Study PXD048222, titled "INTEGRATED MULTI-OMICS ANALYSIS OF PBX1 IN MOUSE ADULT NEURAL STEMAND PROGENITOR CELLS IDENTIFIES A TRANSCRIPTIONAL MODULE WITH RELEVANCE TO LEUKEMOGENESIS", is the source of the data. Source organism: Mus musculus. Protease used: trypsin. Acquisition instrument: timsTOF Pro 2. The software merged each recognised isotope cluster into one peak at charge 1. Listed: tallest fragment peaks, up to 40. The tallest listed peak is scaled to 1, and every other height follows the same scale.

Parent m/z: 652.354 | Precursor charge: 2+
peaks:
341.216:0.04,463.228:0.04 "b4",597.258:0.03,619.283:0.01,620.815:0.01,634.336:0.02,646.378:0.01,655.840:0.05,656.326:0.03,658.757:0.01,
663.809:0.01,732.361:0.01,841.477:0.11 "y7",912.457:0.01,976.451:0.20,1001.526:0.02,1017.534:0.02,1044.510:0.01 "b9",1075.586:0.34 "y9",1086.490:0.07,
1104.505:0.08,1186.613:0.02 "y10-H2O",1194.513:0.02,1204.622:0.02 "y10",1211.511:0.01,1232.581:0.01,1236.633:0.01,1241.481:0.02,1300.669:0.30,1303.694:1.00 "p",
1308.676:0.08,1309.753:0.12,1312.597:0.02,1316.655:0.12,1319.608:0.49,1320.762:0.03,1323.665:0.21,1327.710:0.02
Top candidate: VEPHPQNELLK
Confidence: probable, 90%
Modifications: none
Formula: C58H94N16O18
Cleavages seen: 4 of 10
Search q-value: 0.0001
Protein: CDK5 regulatory subunit-associated protein 2 (Cdk5rap2, Q8K389)
Residues: 1329-1339
Precursor neutral mass: 1302.693 Da